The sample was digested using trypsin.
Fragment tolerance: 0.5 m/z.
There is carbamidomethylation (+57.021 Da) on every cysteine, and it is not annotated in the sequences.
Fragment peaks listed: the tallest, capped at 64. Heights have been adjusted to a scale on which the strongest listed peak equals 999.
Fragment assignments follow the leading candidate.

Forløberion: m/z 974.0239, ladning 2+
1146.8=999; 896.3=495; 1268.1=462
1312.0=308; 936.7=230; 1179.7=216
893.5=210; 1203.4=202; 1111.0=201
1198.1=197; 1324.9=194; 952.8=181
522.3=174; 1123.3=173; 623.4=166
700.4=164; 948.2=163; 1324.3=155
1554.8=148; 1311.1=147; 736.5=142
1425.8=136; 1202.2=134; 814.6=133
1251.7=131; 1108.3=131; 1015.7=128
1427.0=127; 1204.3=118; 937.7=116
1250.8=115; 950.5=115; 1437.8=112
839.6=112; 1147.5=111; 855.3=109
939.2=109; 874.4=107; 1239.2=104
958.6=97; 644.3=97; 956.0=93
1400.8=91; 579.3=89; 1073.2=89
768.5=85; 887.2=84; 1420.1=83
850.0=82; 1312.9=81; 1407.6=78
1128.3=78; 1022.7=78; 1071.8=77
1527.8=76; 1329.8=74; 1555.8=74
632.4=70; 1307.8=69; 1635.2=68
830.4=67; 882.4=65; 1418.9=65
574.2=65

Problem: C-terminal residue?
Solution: K, lysine.

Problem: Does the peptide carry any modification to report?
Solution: Modified: yes (carbamylation on the N-terminus).

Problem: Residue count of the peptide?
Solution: 17 amino acid residues.

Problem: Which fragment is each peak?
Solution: 522.3 [y(4)] | 623.4 [y(5)] | 736.5 [y(6)] | 936.7 [y(8)] | 1179.7 [y(10)] | 1250.8 [y(11)] | 839.6 [y(15)^2] | 896.3 [y(16)^2] | 768.5 [b(7)] | 1425.8 [b(13)] | 830.4 [y(15)-H2O^2] | 1307.8 [b(12)-NH3] | 1554.8 [b(14)-H2O] | 937.7 [y(8) iso1]

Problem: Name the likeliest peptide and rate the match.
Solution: [Carbamyl]-LLLQGEADQSLLTFIDK
Estimated confidence: fairly confident, 85%

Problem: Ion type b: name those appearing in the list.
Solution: b7 and b13.

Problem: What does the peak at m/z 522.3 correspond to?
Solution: The signal at m/z 522.3 is annotated y(4): the last 4 residues (FIDK), charge 1+.